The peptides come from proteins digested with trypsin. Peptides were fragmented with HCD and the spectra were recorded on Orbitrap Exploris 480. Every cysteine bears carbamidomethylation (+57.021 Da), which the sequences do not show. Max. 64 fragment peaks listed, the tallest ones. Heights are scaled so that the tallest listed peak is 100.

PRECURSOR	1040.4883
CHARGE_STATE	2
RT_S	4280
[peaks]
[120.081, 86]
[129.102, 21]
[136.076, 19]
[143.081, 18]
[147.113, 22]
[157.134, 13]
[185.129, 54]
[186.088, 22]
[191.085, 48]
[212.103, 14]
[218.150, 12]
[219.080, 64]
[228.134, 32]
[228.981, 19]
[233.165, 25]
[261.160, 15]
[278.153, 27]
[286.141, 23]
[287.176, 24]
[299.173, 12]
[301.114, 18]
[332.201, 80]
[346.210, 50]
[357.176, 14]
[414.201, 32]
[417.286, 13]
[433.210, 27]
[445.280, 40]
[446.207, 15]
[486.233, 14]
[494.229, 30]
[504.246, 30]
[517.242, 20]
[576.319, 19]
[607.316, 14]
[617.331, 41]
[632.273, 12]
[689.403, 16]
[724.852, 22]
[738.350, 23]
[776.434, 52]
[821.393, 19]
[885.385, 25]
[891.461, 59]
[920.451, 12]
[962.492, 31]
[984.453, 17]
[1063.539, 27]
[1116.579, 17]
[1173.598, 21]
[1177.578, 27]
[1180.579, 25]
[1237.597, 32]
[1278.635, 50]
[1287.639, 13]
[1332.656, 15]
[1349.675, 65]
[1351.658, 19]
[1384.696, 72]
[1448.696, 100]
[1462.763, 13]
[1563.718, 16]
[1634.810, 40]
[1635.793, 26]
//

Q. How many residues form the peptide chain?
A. It contains 19 residues.

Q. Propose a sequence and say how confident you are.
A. SMLNADPNGPVVM(+15.99)MITDMK
Match probability: 85%
Other candidates: SMLNADPNGPVVMM(+15.99)ITDMK (5%)
Too few site-determining ions to place the modification firmly.

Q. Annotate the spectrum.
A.
129.102: y1-H2O+
147.113: y1+
191.085: a2+
219.080: b2+
278.153: y2+
299.173: int LNA
301.114: int NAD
414.201: int LNAD
446.207: b4+
494.229: y4+
517.242: b5+
607.316: y5+
632.273: b6+
724.852: y13++
738.350: y6+
821.393: y7-CH4SO+
885.385: y7+
984.453: y8+
1116.579: y10-CH4SO+
1173.598: y11-CH4SO+
1177.578: b12-H2O+
1180.579: y10+
1237.597: y11+
1287.639: y12-CH4SO+
1351.658: y12+
1384.696: y13-CH4SO+
1448.696: y13+
1563.718: y14+